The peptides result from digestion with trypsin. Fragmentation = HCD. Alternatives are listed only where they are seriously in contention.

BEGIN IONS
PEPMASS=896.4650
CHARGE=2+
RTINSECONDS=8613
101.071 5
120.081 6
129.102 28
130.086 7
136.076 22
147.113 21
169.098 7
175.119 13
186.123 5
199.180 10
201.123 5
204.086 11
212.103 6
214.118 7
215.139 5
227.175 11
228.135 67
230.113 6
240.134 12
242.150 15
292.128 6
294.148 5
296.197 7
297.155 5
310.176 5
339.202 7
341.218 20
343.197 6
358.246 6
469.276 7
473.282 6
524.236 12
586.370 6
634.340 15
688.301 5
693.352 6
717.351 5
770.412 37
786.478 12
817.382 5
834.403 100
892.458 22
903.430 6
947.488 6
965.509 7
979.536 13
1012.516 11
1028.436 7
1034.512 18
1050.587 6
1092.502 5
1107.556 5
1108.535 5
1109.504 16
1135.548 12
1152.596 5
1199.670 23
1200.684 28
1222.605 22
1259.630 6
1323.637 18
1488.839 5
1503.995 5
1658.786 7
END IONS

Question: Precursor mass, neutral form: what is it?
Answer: 1790.915 Da, the result of (m/z minus 1.00728) times 2.

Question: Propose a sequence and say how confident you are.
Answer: LNLQTSTSIPNVTEM(ox)K
How sure: 0.99

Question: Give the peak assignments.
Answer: 834.403 [y7] | 228.135 [b2] | 129.102 [y1-H2O] | 1222.605 [y11] | 147.113 [y1] | 341.218 [b3] | 1323.637 [y12] | 1034.512 [y9] | 242.150 [internal LQ] | 524.236 [y4] | 469.276 [b4] | 130.086 [y1-NH3] | 214.118 [internal NV] | 343.197 [internal LQT] | 212.103 [internal PN] | 230.113 [internal QT] | 947.488 [y8] | 817.382 [y7-NH3] | 717.351 [y13-H2O++] | 1152.596 [b11-NH3] | 101.071 [Q immonium] | 294.148 [y2] | 186.123 [internal NV-CO] | 201.123 [internal SI] | 688.301 [internal PNVTEM(ox)]

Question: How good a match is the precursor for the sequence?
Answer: The computed m/z is 896.4615; the error is therefore +3.9 ppm.